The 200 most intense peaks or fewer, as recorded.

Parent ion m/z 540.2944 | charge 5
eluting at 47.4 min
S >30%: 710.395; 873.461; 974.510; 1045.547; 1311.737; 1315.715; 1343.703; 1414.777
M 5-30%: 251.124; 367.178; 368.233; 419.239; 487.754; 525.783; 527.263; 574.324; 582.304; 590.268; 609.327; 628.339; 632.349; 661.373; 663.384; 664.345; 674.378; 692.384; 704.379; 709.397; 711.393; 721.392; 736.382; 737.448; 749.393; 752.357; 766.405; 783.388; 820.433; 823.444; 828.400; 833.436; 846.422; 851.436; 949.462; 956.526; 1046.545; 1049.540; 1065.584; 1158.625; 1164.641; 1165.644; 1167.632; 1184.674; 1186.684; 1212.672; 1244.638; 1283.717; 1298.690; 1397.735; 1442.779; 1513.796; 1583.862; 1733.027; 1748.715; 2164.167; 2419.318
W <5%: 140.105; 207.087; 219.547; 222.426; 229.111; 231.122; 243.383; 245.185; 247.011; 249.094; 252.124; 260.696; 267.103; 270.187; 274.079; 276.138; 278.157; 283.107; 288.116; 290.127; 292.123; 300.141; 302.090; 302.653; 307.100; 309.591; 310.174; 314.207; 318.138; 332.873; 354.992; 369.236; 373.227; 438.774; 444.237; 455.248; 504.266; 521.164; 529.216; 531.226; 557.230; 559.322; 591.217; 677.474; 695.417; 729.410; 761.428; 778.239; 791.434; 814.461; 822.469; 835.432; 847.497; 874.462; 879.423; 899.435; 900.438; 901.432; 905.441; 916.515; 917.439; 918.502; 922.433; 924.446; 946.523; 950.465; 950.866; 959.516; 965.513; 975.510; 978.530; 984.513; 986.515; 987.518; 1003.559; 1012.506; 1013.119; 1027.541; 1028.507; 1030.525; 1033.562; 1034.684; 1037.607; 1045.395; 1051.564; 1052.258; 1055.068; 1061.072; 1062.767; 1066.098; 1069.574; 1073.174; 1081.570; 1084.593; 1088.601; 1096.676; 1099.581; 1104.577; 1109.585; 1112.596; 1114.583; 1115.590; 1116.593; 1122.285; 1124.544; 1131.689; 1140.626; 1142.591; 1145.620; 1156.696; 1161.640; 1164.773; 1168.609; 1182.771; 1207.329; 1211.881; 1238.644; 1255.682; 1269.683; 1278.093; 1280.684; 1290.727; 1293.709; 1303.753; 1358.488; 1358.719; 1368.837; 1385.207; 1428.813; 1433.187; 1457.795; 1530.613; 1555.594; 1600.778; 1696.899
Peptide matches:
  MFSRPFRKHGVVPLATYMRIYK (99%)
Chemical formula: C126H197N35O27S2; Calculated mass: 2696.4560 Da; Intensity explained: 44%; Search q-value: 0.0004; Organism: Homo sapiens; Neutral mass: 2696.436 Da; Residues the ladder does not order: S3-R4, P5-K8, H9-G10, M18-I20, Y21-K22
Annotation:
  251.124 a2+
  252.124 a2+ isotope
  310.174 y2+
  419.239 y10+++
  487.754 y7++
  525.783 b8++
  628.339 y10++
  710.395 y5+
  711.393 y5+ isotope
  761.428 b13-H2O++
  873.461 y6+
  874.462 y6+ isotope
  905.441 b7-NH3+
  974.510 y7+
  975.510 y7+ isotope
  1027.541 y8-H2O+
  1028.507 y8-NH3+
  1045.547 y8+
  1046.545 y8+ isotope
  1051.564 b18-NH3++
  1088.601 y18++
  1140.626 y9-H2O+
  1158.625 y9+
  1238.644 y10-NH3+
  1244.638 b10+
  1255.682 y10+
  1283.717 y21++
  1315.715 a11+
  1343.703 b11+
  1414.777 a12+
  1442.779 b12+
  2419.318 y20+

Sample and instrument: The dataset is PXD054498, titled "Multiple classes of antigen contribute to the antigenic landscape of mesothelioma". Sampled organism(s): Homo sapiens. The sample: material: pleural effusion cells; clinical group: epithelioid malignant pleural mesothelioma; extract: HLA class I peptides (W6/32 immunoprecipitation). The workflow contained no protease digestion step. The data come from Bruker Daltonics timsTOF series.